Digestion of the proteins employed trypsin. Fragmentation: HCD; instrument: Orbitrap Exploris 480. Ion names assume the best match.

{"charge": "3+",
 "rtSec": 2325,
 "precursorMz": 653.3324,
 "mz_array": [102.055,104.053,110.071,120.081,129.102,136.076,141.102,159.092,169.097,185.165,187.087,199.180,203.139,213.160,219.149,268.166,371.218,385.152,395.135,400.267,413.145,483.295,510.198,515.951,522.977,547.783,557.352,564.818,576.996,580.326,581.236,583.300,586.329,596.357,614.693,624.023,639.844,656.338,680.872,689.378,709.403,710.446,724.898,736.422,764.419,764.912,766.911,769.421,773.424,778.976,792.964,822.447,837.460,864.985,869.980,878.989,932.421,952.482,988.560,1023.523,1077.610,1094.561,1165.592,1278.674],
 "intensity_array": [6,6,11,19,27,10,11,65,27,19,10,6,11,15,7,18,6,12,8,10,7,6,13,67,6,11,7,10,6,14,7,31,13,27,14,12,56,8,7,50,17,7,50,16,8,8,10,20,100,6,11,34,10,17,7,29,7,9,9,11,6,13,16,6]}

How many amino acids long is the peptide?
Residue count: 17.

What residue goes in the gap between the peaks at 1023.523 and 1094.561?
Difference 71.038, in line with alanine (A) (residue mass 71.037).

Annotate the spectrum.
ion	m/z
y14++	773.424
y14+++	515.951
imm(W)	159.092
y11++	639.844
y12++	689.378
y13++	724.898
y10++	583.300
y1-H2O+	129.102
internal-PA	169.097
internal-VI-CO	185.165
internal-PAV	268.166
y10+	1165.592
internal-VI	213.160
b4+	510.198
y9+	1094.561
a3+	385.152
y9++	547.783
y8+	1023.523
internal-PA-CO	141.102
y3-NH3++	187.087
imm(Y)	136.076
y6+	837.460
y7+	952.482
b3-H2O+	395.135
y14-NH3++	764.912
y14-H2O++	764.419
b3+	413.145
y12-NH3++	680.872
b5+	581.236
y11+	1278.674
imm(E)	102.055

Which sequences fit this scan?
[-17.0265]-QDWPAVIAAADKYRENK [0.99]